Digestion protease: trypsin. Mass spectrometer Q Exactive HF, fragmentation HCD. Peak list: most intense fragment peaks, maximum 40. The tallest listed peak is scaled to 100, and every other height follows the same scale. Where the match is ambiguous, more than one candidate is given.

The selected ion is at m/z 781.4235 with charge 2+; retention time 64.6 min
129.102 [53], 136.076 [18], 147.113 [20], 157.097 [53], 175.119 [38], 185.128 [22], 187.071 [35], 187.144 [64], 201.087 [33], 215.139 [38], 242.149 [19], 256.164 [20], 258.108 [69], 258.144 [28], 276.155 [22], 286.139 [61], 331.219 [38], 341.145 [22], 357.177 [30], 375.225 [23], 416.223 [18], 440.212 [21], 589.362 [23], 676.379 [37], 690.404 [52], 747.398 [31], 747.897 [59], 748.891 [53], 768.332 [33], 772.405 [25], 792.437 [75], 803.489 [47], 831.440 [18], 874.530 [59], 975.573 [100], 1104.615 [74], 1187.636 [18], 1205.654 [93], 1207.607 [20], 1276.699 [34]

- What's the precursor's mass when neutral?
  1560.832 Da, calculated as (m/z − 1.00728) × 2.

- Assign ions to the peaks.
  {"y9": 975.573, "y11": 1205.654, "y10": 1104.615, "int. GEA": 258.108, "int. LT-CO": 187.144, "b3": 286.139, "y8": 874.530, "a2": 129.102, "b2": 157.097, "y6": 690.404, "y7": 803.489, "int. LT": 215.139, "int. GE": 187.071, "y12": 1276.699, "int. EA": 201.087, "b4": 357.177, "a3": 258.144, "y3": 375.225, "y5": 589.362, "y2": 276.155, "int. AL": 185.128, "b5-H2O": 440.212, "y1": 147.113}

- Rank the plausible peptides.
  VGEATETALTTLVEK
Match confidence: 99%